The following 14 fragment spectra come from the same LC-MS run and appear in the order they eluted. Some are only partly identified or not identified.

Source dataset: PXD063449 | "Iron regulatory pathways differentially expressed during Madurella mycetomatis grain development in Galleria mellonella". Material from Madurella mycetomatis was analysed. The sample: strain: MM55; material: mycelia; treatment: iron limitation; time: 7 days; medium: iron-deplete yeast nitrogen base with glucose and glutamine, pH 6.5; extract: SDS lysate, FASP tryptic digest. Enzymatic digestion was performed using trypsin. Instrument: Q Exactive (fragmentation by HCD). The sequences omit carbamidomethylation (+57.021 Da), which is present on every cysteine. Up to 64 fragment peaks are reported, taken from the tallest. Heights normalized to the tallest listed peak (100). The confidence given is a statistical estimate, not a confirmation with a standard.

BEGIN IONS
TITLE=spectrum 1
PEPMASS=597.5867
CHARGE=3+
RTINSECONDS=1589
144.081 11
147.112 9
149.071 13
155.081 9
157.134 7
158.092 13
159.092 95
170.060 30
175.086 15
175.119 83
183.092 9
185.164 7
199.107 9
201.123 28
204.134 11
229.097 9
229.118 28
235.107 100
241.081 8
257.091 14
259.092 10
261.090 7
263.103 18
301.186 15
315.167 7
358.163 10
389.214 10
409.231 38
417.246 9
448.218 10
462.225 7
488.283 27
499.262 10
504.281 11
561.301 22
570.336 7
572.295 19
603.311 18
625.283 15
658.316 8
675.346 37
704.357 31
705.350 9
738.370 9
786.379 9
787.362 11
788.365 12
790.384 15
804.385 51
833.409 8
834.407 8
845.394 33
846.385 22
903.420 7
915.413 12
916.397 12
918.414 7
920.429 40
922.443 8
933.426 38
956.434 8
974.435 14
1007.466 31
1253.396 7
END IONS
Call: WMEESGPEGSEYPHR (probable, 90%)
Annotated peaks:
159.092,immonium W
175.119,y1
409.231,y3
845.394,y7
572.295,y4
974.435,y8
158.092,y1-NH3
788.365,y6

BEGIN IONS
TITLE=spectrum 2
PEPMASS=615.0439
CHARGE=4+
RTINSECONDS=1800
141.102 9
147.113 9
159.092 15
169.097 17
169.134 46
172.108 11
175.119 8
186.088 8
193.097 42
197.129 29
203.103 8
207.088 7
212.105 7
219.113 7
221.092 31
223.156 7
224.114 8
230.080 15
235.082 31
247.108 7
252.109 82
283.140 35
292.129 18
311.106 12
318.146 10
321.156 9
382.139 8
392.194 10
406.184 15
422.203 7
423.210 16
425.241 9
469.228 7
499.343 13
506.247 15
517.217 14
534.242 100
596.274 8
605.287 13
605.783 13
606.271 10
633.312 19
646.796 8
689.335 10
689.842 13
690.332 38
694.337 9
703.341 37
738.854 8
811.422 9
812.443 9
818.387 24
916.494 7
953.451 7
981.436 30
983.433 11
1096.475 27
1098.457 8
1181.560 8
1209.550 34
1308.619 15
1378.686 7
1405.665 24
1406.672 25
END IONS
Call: AGFM(ox)SKSQENLEQ(deam)ASKAVGAACR (uncertain, 40%); alternatively AGFM(ox)SKSQENLEQASKAVGAACR via the M+1 peak (outside chance, 25%); alternatively other (outside chance, 35%)
The 1 Da shift has two readings: isotope or deamidation.
Annotated peaks (best match):
534.242,y5
1209.550,b11
1096.475,b10
633.312,y6
406.184,y3
517.217,y5-NH3
605.783,b11(2+)+i
605.287,b11(2+)
1181.560,a11
175.119,y1
596.274,b11-H2O(2+)
953.451,b18-H2O(2+)

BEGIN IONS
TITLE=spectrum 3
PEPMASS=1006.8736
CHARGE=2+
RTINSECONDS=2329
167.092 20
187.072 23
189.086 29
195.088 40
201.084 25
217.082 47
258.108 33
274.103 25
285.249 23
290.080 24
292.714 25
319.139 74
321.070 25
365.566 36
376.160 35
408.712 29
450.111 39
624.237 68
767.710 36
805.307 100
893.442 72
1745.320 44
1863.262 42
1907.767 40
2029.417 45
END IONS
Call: SEGEACCEWVGDEGAGHY (probable, 90%)
Annotated peaks:
805.307,y8
319.139,y2
217.082,b2
450.111,internal CCE
376.160,y3
258.108,internal GEA
189.086,a2
274.103,b3

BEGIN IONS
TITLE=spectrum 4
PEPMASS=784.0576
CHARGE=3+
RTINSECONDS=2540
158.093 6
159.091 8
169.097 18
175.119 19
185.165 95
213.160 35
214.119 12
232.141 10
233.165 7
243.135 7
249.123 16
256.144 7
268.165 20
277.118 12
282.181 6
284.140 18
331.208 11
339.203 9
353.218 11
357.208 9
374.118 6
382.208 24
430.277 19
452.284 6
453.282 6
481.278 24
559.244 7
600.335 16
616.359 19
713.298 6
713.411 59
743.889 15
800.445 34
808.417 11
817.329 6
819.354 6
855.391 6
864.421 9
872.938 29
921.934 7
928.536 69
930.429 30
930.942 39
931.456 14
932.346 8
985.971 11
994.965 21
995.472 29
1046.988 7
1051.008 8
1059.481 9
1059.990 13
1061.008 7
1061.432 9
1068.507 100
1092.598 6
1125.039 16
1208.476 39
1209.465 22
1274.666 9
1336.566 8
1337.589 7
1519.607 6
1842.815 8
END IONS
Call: VIFEDEEGRETDKSPWVVGR via the M+2 peak (secure, 99%)
Annotated peaks:
1068.507,y18(2+)
185.165,a2
928.536,y8
713.411,y6
213.160,b2
800.445,y7
872.938,y15(2+)
995.472,y17(2+)+i
994.965,y17(2+)
616.359,y5
175.119,y1
430.277,y4
284.140,internal PW
1125.039,y19(2+)
249.123,internal FE-CO
743.889,y13(2+)
1059.990,y18-NH3(2+)
277.118,internal FE
985.971,y17-H2O(2+)
331.208,y3
808.417,y14(2+)
232.141,y2
357.208,y6(2+)
864.421,y15-NH3(2+)
1059.481,y18-H2O(2+)
159.091,immonium W
921.934,y16-NH3(2+)
256.144,internal PW-CO
158.093,y1-NH3
374.118,internal EDE

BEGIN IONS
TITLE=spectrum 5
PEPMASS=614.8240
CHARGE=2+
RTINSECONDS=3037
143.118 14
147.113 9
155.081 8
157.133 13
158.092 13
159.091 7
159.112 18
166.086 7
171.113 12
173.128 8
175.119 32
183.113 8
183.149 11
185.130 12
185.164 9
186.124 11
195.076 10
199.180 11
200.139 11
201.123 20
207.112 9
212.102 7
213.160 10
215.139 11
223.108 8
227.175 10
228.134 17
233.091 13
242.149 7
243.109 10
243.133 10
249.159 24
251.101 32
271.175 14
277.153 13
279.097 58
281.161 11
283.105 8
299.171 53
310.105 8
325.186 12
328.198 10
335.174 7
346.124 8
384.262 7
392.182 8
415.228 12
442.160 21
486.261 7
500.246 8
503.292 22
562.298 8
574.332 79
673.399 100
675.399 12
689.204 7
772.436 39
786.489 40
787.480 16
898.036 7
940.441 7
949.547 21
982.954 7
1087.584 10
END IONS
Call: YDYLVAASGLR via the M+1 peak (secure, 99%)
Annotated peaks:
673.399,y7
574.332,y6
279.097,b2
786.489,y8
175.119,y1
251.101,a2
249.159,internal YL-CO
503.292,y5
442.160,b3
949.547,y9
271.175,y2-NH3
143.118,internal VA-CO
158.092,y1-NH3
277.153,internal YL
415.228,y4-NH3
171.113,internal VA
328.198,y3-NH3
213.160,internal LV
185.164,internal LV-CO
392.182,internal DYL
242.149,internal VAA
486.261,y5-NH3
940.441,b9

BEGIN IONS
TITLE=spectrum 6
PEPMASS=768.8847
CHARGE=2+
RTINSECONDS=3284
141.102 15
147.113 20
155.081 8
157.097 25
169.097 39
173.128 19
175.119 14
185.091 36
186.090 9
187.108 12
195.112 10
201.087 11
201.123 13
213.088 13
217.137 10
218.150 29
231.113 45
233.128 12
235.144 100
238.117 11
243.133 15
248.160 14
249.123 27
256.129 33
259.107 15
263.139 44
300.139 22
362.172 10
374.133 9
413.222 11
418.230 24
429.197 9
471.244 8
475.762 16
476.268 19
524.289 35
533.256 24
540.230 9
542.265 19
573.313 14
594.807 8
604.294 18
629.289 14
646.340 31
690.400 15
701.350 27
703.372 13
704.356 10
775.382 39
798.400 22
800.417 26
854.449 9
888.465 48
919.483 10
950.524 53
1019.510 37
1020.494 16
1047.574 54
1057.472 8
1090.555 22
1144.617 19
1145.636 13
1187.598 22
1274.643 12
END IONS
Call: YVSPAMLELDAEAK (secure, 99%)
Annotated peaks:
235.144,a2
888.465,y8
263.139,b2
775.382,y7
1019.510,y9
256.129,internal SPA
646.340,y6
218.150,y2
418.230,y4
533.256,y5
300.139,internal PAM
1187.598,y11
147.113,y1
542.265,internal PAMLE
201.123,y2-NH3
238.117,internal SPA-H2O
413.222,internal PAML
429.197,internal ELDA
471.244,internal LELD

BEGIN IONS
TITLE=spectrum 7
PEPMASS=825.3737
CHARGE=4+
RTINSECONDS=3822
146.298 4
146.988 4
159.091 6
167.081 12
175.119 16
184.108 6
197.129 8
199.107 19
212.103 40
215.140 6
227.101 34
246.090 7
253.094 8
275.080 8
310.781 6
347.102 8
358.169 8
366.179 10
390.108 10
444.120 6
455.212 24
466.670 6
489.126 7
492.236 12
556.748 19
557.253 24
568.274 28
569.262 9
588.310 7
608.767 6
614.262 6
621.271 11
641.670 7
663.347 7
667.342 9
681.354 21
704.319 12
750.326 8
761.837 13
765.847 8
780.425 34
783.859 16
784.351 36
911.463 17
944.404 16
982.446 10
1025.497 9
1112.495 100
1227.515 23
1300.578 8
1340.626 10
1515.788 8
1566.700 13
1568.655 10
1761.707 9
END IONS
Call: LTTHDLVMNCDAFPNPEIDPAGHEEWMR via the M+3 peak (secure, 98%)
Annotated peaks:
1112.495,y9
212.103,internal PN
780.425,b7
227.101,internal PE
568.274,b5
557.253,y9(2+)+i
455.212,internal PEID
1227.515,y10
681.354,b6
199.107,internal PE-CO
556.748,y9(2+)
911.463,b8
944.404,y7
783.859,y13(2+)
175.119,y1
1566.700,y13
492.236,y3
704.319,y18(3+)
621.271,y4
390.108,internal NCD
366.179,internal HDL
1340.626,y11
1025.497,b9
1300.578,b11
750.326,y5
275.080,internal NC
197.129,b2-H2O
347.102,internal CDA
253.094,internal HD
663.347,b6-H2O
246.090,internal MN
614.262,y10(2+)
215.140,b2
184.108,internal PN-CO
159.091,immonium W

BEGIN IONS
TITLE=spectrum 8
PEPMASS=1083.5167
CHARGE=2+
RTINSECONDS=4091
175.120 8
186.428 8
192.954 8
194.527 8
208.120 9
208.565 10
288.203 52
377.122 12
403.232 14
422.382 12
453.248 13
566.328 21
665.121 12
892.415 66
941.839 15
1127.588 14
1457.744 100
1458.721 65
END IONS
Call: SFCGSGIPAGINIPNYDDIR (probable, 90%)
Annotated peaks:
1457.744,y13
892.415,y7
288.203,y2
566.328,internal PAGINI
403.232,y3
453.248,internal PAGIN
175.120,y1

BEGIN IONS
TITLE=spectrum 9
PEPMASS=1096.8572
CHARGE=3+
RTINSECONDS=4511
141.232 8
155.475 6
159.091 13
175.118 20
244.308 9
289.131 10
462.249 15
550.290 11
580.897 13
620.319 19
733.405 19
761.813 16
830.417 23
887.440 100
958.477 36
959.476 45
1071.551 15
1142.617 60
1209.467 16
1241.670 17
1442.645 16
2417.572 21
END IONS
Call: VTETWGVANTDGSNWGANNAVALAGPAAEGVMR via the M+2 peak (favoured, 80%); alternatively other (outside chance, 20%)
Annotated peaks:
887.440,y9
959.476,b9+i
958.477,b9
830.417,y8
175.118,y1
1241.670,y13
462.249,y4
1071.551,y11
159.091,immonium W
289.131,y2-NH3

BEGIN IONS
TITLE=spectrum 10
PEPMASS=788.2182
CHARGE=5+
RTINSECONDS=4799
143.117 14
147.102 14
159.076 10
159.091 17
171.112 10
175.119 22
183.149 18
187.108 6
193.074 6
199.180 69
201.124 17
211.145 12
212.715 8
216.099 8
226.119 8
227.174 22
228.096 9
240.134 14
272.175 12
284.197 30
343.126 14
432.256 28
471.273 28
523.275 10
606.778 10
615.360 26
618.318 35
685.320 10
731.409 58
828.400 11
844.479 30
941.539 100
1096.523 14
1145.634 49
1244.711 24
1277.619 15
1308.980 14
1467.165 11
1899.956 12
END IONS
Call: LIGLSAN(deam)TLGSHEGWIKDINDVTGSLVGFPIIADKER (uncertain, 45%); alternatively LIGLSANTLGSHEGWIKDIN(deam)DVTGSLVGFPIIADKER (uncertain, 40%); alternatively other (outside chance, 15%)
Annotated peaks (best match):
941.539,b10
199.180,a2
731.409,y6
1145.634,y10
618.318,y5
844.479,y7
284.197,b3
471.273,y8(2+)
432.256,y3
1244.711,y11
227.174,b2
175.119,y1
183.149,internal PI-CO
201.124,internal LS
159.091,immonium W
1277.619,b13-NH3
143.117,internal IG-CO
211.145,internal PI
171.112,internal IG
159.076,internal SA

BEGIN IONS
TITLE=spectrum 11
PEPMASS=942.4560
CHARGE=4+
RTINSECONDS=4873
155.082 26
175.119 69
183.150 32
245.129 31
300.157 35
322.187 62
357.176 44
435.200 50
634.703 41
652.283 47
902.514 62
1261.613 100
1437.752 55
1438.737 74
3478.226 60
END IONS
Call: LAHSSSPDAVHAAQDTYPGPPFGSLDEDLQILMER via the M+2 peak (uncertain, 60%); alternatively other (uncertain, 40%)
Annotated peaks:
1261.613,y10
175.119,y1
902.514,y7
322.187,b3
435.200,y3
357.176,internal DLQ
245.129,internal PF
155.082,internal PG

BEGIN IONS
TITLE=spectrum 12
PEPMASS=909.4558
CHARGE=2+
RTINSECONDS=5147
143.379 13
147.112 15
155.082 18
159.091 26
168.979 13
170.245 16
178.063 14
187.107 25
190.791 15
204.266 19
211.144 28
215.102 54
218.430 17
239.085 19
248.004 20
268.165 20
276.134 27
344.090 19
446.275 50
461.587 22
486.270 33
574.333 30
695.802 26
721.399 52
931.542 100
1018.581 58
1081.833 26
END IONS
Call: VDVN(deam)GENASPLFQWLK (favoured, 80%); alternatively VDVNGEN(deam)ASPLFQWLK (outside chance, 5%)
Annotated peaks (best match):
931.542,y7
215.102,b2
721.399,y5
446.275,y3
486.270,internal PLFQ
574.333,y4
211.144,internal PL
276.134,internal FQ
159.091,immonium W
187.107,a2
147.112,y1

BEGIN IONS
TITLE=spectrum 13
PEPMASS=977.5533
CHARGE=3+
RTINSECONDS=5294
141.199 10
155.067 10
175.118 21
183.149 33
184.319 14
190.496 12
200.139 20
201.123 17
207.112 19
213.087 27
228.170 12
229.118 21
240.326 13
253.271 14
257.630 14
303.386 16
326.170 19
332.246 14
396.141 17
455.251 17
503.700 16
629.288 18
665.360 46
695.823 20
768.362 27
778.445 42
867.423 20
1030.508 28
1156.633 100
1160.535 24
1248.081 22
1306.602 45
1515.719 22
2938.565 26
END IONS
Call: SLLDHVIKPLVEESVIPGTTLGQVLDR via the M+2 peak (uncertain, 60%); alternatively other (uncertain, 40%)
Annotated peaks:
1156.633,y11
665.360,b6
778.445,b7
175.118,y1
201.123,b2

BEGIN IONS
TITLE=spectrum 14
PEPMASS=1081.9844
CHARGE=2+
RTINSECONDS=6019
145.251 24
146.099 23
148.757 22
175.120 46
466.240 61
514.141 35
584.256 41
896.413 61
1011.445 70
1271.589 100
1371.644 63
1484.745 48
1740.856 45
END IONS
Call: GEDDDFLVFLDSVEDYQR via the M+1 peak (probable, 90%)
Annotated peaks:
1271.589,y10
1011.445,y8
466.240,y3
896.413,y7
175.120,y1
514.141,b5-H2O